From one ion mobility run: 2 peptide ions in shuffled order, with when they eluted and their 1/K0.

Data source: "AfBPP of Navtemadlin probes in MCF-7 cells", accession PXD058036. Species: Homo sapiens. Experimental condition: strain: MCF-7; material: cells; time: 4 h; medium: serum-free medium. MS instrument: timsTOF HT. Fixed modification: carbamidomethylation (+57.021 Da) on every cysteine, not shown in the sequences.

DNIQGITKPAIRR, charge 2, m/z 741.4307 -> 1/K0 0.977, RT 6.7 min
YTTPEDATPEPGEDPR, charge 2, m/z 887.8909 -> 1/K0 1.028, RT 6.5 min